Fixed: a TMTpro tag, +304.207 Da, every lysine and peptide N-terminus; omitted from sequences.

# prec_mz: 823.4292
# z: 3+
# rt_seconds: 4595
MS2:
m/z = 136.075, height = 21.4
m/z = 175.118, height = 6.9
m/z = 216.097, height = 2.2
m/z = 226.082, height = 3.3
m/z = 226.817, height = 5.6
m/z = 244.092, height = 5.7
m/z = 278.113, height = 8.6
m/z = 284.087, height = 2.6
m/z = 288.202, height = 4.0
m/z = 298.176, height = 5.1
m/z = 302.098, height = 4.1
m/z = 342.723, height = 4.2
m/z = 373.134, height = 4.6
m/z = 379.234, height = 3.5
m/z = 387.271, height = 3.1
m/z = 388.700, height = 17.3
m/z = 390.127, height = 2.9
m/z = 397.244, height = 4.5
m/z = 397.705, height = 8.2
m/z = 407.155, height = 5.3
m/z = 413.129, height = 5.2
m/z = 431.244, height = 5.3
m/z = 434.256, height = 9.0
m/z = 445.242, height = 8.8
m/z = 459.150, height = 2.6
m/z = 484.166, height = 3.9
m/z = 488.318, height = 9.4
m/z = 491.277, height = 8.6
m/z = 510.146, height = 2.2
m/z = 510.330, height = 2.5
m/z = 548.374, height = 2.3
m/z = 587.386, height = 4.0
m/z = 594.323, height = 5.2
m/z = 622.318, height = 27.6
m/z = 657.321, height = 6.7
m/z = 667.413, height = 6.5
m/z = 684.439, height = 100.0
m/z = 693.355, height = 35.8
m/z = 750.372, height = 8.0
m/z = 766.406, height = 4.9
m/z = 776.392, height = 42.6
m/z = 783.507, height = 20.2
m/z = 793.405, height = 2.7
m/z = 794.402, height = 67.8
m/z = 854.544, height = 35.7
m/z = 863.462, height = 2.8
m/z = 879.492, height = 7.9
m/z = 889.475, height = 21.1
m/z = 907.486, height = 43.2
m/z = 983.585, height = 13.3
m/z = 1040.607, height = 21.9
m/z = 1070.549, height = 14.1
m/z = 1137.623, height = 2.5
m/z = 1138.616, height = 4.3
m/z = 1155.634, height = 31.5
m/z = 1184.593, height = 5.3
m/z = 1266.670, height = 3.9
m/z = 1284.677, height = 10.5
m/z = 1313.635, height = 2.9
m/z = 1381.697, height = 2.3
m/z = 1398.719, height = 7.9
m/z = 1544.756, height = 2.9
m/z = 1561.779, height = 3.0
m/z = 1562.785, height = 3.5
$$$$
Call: EGMATIYNEN(+0.98)GEAVPVTVLR (firm)
PTMs: deamidation on N10
Mass error: +2.8 ppm
Source protein: Large ribosomal subunit protein uL3 (rplC, Q6MJ15)
Residues: 23-42
Taxon: Bdellovibrio bacteriovorus
Observed mass: 2467.266 Da
Residues the ladder does not order: none
Labelled peaks:
136.075: immonium Y
175.118: y1
216.097: NE-CO internal
226.082: NE-H2O internal
244.092: NE internal
278.113: YN internal
284.087: EN(+0.98)G-H2O internal
288.202: y2
298.176: PVT internal
302.098: EN(+0.98)G internal
342.723: y6^2
373.134: N(+0.98)GEA internal
387.271: y3
397.244: VPVT internal
407.155: YNE internal
434.256: b1
488.318: y4
491.277: b2
510.330: PVTVL internal
587.386: y5
594.323: a3
622.318: b3
667.413: y6-NH3
684.439: y6
693.355: b4
766.406: a5
776.392: b5-H2O
783.507: y7
794.402: b5
854.544: y8
879.492: a6
889.475: b6-H2O
907.486: b6
983.585: y9
1040.607: y10
1070.549: b7
1137.623: y11-H2O
1138.616: y11-NH3
1155.634: y11
1184.593: b8
1266.670: y12-H2O
1284.677: y12
1313.635: b9
1381.697: y13-NH3
1398.719: y13
1544.756: y14-NH3
1561.779: y14
1562.785: y14 M+1

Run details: Proteins were cut into peptides with trypsin. Instrument of acquisition: Orbitrap Fusion Lumos.